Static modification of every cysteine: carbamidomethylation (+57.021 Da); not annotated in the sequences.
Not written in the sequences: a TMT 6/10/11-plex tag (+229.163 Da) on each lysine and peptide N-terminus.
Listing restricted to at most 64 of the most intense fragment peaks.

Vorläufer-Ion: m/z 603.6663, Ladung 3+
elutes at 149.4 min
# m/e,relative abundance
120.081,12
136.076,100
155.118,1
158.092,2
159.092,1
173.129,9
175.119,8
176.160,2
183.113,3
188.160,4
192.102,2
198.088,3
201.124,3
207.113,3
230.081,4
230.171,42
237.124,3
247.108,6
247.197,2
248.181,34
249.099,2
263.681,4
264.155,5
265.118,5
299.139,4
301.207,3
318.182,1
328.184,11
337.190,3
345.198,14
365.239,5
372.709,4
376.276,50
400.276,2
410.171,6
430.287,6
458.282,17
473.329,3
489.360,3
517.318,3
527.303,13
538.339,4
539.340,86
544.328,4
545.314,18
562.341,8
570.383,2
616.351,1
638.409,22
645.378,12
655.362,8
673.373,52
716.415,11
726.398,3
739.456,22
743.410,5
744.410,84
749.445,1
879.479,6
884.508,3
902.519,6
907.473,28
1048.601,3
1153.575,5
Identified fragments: immonium Y = 136.076 | IS-CO internal = 173.129 | IS-H2O internal = 183.113 | IS internal = 201.124 | tag ion = 230.171 | YT-CO internal = 237.124 | YT-H2O internal = 247.108 | YT internal = 265.118 | b1 = 345.198 | y1 = 376.276 | a2 = 430.287 | b2 = 458.282 | a3 = 517.318 | b3-H2O = 527.303 | y2 = 539.340 | b3 = 545.314 | y3 = 638.409 | a4 = 645.378 | b4-H2O = 655.362 | b4 = 673.373 | a5 = 716.415 | b5-H2O = 726.398 | y4 = 739.456 | b5 = 744.410 | a6 = 879.479 | y5-H2O = 884.508 | y5 = 902.519 | b6 = 907.473 | b8-H2O = 1153.575
Candidate: DISQAYYTVYK, 99%
Modified residues: only the fixed ones
Chemical formula: C79[13C]8H131N15[15N]2O24
Mass error: +0.5 ppm
Backbone bonds with an ion: 10 of 10
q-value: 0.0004
From protein: Annexin A3 (ANXA3, P12429)
Taxon: Homo sapiens
Order not shown by the fragments: none

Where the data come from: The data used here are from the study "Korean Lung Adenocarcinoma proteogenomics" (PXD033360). organism=Homo sapiens. Sample details: material: lung tissue; clinical group: never-smoker lung adenocarcinoma without EGFR or ALK alteration; extract: tryptic peptides, high-pH reversed-phase fraction, global proteome; fraction: 24. Digestion protease: trypsin. The measurements used Q Exactive as the mass spectrometer and HCD for fragmentation.